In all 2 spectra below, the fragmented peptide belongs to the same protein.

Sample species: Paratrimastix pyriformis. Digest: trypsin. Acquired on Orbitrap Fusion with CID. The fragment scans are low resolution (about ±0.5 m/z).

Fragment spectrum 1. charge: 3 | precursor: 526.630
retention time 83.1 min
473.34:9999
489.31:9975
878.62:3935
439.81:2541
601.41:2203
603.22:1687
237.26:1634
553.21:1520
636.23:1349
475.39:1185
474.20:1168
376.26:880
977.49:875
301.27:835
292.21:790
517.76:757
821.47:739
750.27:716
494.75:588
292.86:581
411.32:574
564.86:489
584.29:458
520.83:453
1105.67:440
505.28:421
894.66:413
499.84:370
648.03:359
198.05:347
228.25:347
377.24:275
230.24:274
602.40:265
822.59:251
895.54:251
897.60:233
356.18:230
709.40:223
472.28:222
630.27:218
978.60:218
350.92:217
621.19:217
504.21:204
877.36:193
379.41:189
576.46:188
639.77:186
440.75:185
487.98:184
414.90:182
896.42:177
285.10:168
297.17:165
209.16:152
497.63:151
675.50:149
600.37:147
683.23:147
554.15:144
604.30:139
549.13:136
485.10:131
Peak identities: 376.26 (y_1), 473.34 (y_2), 237.26 (y_2++), 601.41 (y_3), 301.27 (y_3++), 350.92 (y_4++), 377.24 (b_1), 750.27 (b_4), 821.47 (b_5), 411.32 (b_5++), 878.62 (b_6), 439.81 (b_6++), 977.49 (b_7), 489.31 (b_7++), 1105.67 (b_8), 553.21 (b_8++), 603.22 (b_3-H2O), 474.20 (y_2 isotope), 602.40 (y_3 isotope), 604.30 (b_3-H2O isotope), 822.59 (b_5 isotope), 978.60 (b_7 isotope)
Peptide: (tmt)-M(ox)MLEAGVQPK(tmt)
ID confidence: 85%
Also possible: (tmt)-MM(ox)LEAGVQPK(tmt) (10%)

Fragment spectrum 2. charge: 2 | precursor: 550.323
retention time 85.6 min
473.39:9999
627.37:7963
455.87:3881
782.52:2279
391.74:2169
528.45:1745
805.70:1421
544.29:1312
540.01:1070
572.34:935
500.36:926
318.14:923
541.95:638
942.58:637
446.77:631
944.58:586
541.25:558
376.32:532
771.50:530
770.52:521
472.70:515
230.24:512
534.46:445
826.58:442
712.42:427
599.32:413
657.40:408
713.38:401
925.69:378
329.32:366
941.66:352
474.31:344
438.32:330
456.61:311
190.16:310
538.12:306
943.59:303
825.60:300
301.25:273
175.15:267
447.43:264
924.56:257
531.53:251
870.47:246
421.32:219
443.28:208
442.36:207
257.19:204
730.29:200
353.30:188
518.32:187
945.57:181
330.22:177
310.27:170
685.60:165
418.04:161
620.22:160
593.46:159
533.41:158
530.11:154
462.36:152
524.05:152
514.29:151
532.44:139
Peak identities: 376.32 (y_1), 473.39 (y_2), 572.34 (y_3), 782.52 (y_5), 391.74 (y_5++), 455.87 (y_6++), 190.16 (b_1), 318.14 (b_2), 528.45 (b_4), 627.37 (b_5), 301.25 (b_2-NH3), 500.36 (a_4), 599.32 (a_5), 474.31 (y_2 isotope)
Peptide: (ac)-M(ox)QPIVPK(tmt)
ID confidence: 99%

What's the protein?
Glutamine synthetase (PAPYR_6825, A0ABQ8UJ02).

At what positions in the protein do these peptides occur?
MQPIVPK (1-7), MMLEAGVQPK (173-182).

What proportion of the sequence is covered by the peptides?
17 of 435 residues covered (4%).